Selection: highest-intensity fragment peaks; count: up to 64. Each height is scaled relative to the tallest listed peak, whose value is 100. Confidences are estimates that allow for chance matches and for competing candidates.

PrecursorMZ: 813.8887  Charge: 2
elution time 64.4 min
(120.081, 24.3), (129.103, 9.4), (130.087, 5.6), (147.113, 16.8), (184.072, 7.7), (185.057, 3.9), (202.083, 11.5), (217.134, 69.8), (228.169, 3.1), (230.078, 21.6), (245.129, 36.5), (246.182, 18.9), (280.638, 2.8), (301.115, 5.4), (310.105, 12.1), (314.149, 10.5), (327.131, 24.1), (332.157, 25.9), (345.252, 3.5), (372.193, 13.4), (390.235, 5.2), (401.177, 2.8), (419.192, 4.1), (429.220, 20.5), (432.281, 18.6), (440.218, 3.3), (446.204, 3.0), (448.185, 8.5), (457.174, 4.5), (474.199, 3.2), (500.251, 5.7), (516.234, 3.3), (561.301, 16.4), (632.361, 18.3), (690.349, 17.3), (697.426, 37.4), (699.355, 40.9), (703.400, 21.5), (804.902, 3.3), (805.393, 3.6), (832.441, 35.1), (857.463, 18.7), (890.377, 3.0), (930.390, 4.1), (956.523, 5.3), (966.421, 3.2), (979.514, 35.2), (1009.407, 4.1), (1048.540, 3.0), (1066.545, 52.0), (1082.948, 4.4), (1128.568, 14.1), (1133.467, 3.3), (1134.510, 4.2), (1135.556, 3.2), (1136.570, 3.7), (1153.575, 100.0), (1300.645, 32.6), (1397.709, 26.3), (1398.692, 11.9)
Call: NDPFSSFEAAESVVK
Probability correct: 0.99
Share of listed intensity explained: 72%
Backbone bonds with an ion: 12 of 14
Protein: Serine hydrolase family protein (BruAb1_0858, Q57DR0)
Residues whose order the peaks leave open: N1-D2, A10-E11
Ion assignments: 147.113 y1; 246.182 y2; 345.252 y3; 432.281 y4; 632.361 y6; 703.400 y7; 832.441 y8; 979.514 y9; 1066.545 y10; 1153.575 y11; 1300.645 y12; 1397.709 y13; 699.355 y13++; 230.078 b2; 327.131 b3; 474.199 b4; 129.103 y1-H2O; 130.087 y1-NH3; 228.169 y2-H2O; 1048.540 y10-H2O; 1135.556 y11-H2O; 690.349 y13-H2O++; 310.105 b3-NH3; 457.174 b4-NH3; 202.083 a2; 446.204 a4; 217.134 internal-PF-CO; 245.129 internal-PF; 419.192 internal-PFSS; 120.081 imm F

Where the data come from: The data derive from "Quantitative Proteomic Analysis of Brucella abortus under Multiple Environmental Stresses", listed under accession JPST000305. The sample was obtained from Brucella abortus. Brucella abortus was exposed for 3 h to seven single stresses (serum, nutrient starvation, acid/heat/salt/osmotic, peroxide/nitric oxide, oxygen deficiency, iron limitation, polymyxin B) and a combined multi-stress, then compared with a control grown in tryptic soy broth. Label-free proteomics quantified the proteome changes, with two biological and two technical replicates per condition. Sample conditions: strain: 104-M; material: cells. Digestion: trypsin. The mass spectrometer was Q Exactive.